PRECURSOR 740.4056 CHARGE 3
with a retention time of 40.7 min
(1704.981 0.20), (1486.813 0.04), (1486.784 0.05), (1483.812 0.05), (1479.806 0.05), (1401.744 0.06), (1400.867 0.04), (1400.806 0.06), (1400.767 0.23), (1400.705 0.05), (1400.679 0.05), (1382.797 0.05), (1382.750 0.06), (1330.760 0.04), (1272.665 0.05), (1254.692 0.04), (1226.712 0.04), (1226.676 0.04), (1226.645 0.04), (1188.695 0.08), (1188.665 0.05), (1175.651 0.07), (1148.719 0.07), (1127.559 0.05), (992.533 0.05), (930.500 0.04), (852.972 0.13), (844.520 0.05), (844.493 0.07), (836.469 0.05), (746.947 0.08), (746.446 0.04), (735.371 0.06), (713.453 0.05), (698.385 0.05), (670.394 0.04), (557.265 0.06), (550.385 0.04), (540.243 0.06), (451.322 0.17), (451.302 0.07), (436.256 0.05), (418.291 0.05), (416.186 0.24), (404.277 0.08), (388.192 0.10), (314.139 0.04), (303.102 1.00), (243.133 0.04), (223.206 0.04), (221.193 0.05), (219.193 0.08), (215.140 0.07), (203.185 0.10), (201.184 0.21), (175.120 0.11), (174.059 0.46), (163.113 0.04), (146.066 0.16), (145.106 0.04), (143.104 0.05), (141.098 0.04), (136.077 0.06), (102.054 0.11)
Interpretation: (+42.01)-MELVPDTSRPPLQYVK(+304.21)
Conf.: 99%
Elemental formula: C93[13C]7H163N24[15N]O29S
Matched intensity: 50%
Backbone bonds with an ion: 9 of 15
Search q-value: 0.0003
From protein: Sulfotransferase (LOC101088902, A0ABI7ZWZ8)
Residues: 1-16
Taxon: Felis catus
Measured neutral mass: 2218.195 Da
Stretches of unproven order: P5-D6, T7-R9, P10-Q13
Ions assigned: immonium Y (136.077), a(1) (146.066), b(1) (174.059), internal-EL-CO (215.140), internal-EL (243.133), b(2) (303.102), a(3) (388.192), b(3) (416.186), internal-PPLQ (436.256), y(1) (451.322), y(2) (550.385), internal-PPLQYV (698.385), y(3) (713.453), y(10)++ (746.947), y(12)++ (852.972), y(7) (1148.719), y(12) (1704.981)

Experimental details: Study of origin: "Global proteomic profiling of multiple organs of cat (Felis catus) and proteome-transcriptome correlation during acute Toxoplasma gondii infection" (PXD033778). Sample: Felis catus. Proteins were digested with trypsin. The mass spectrometer was TripleTOF 5600.